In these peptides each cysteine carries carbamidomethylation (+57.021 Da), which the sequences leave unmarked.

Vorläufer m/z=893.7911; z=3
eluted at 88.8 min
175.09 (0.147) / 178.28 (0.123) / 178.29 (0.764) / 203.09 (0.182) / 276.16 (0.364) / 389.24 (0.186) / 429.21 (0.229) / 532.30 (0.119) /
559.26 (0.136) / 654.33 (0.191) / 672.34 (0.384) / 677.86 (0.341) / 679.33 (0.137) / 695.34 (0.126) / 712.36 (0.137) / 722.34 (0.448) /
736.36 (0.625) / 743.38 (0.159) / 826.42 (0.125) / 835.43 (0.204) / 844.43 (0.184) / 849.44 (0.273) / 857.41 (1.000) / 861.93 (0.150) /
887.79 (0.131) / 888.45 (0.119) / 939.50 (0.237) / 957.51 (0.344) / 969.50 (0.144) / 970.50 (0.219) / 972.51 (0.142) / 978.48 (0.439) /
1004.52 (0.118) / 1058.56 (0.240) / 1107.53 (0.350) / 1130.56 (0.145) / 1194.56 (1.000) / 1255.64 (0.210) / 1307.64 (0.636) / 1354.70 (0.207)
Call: AMLQDIATLTGGTVISEEIGM(ox)E(me)LEK
ID confidence: good
Chemical formula: C114H195N27O42S2
Matched intensity: 65%
Bond coverage: 17 of 24
Protein match: Chaperonin GroEL (groEL, P0A6F7)
Residues: 287-311
Organism: Escherichia coli
Observed mass: 2678.351 Da
Assigned peaks: 175.09 = a2, 203.09 = b2, 276.16 = y2, 389.24 = y3, 532.30 = y4, 559.26 = b5, 654.33 = y11(2+), 672.34 = b6, 679.33 = y5, 736.36 = y6, 743.38 = b7, 826.42 = b8-H2O, 844.43 = b8, 849.44 = y7, 861.93 = y16(2+), 887.79 = precursor-H2O(3+), 939.50 = b9-H2O, 957.51 = b9, 978.48 = y8, 1004.52 = y19(2+), 1058.56 = b10, 1107.53 = y9, 1130.56 = y10-CH4SO, 1194.56 = y10, 1255.64 = b13-H2O, 1307.64 = y11, 1354.70 = b14-H2O

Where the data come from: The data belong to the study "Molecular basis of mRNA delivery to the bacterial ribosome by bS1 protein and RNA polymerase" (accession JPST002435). The biological material was derived from Escherichia coli. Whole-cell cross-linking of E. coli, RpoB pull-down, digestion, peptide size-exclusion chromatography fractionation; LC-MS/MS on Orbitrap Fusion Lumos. Recorded for this sample: fraction: peptide SEC fraction 6. Proteolysis was carried out with trypsin. Spectra were acquired by HCD fragmentation; the instrument was Orbitrap Fusion Lumos.